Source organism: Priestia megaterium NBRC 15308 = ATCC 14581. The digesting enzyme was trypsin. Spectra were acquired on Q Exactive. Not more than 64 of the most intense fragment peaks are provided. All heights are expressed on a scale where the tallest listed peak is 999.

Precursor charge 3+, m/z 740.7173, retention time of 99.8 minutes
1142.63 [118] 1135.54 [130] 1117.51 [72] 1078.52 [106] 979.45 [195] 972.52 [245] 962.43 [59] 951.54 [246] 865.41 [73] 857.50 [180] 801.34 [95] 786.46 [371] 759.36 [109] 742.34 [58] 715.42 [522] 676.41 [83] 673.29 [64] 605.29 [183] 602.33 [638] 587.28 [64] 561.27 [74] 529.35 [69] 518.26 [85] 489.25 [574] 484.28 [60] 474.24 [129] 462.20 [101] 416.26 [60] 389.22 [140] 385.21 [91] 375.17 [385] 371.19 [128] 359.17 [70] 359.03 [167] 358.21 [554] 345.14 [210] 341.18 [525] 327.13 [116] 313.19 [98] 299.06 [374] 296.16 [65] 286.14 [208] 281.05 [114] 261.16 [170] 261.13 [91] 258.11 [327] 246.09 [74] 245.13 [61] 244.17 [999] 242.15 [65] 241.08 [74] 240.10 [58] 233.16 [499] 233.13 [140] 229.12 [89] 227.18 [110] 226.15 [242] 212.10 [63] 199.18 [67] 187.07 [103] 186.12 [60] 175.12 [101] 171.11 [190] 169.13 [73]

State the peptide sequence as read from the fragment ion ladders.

For the precursor at m/z 740.7173 in charge state 3+, the neutral mass is 2219.130 Da.

y series, read from the C-terminus, starting from water plus a proton (19.018):
y2 244.17: +225.15 = perhaps K + P (order unknown)
y3 358.21: +114.04 = N
y4 489.25: +131.04 = M
y5 602.33: +113.08 = L/I
y6 715.42: +113.09 = L/I
y7 786.46: +71.04 = A
y8 857.50: +71.04 = A
y9 972.52: +115.02 = D
y11 1142.63: +170.11 = perhaps A + V, or G + L/I (order unknown)
Remainder from the last y ion to MH+: 1077.51 = an open gap

Take a proton (1.007) as the start and read the b series from the N-terminus:
b2 261.16: +260.15 = perhaps F + L/I (order unknown)
b3 389.22: +128.06 = Q
b4 518.26: +129.04 = E
b5 605.29: +87.03 = S
b7 865.41: +260.12 = perhaps L/I + M(+15.99), or P + Y (order unknown)
b8 979.45: +114.04 = N
b9 1078.52: +99.07 = V
b10 1135.54: +57.02 = G

b 1135.54 plus y 972.52 differs from the neutral mass plus two protons by 113.08 = L/I

Combined: [260.15 Da]QES[260.12 Da]NVGLDAALLMN[225.15 Da]. These steps give only the mass of each gap. I and L are not distinguished.

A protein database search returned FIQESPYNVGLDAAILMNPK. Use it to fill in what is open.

260.15: FI, 260.152 by calculation
260.12: PY, 260.116 by calculation
225.15: PK, 225.148 by calculation
The whole peptide comes to 2219.130 Da, against 2219.130 measured.

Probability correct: 0.99
Marked peaks: GL internal (171.11), DA internal (187.07), IL-CO internal (199.18), NP internal (212.10), y2-H2O (226.15), IL internal (227.18), LD internal (229.12), PY-CO internal (233.13), a2 (233.16), QE-H2O internal (240.10), IQ internal (242.15), y2 (244.17), y4++ (245.13), MN internal (246.09), QE internal (258.11), PY internal (261.13), b2 (261.16), GLD internal (286.14), QES-H2O internal (327.13), y3-NH3 (341.18), QES internal (345.14), y3 (358.21), LMN internal (359.17), IQE internal (371.19), PYN internal (375.17), VGLD internal (385.21), b3 (389.22), SPYN internal (462.20), PYNV internal (474.24), y4 (489.25), b4 (518.26), b5-H2O (587.28), y5 (602.33), b5 (605.29), y6 (715.42), y7 (786.46), y8 (857.50), b7 (865.41), b8-NH3 (962.43), y9 (972.52), b8 (979.45), b9 (1078.52), b10 (1135.54), y11 (1142.63)
Probable co-eluting peptide: QGDEVFQFLLQR (2+, m/z 740.38): y1 (175.12), y3 (416.26), y4 (529.35), y5 (676.41), y7 (951.54)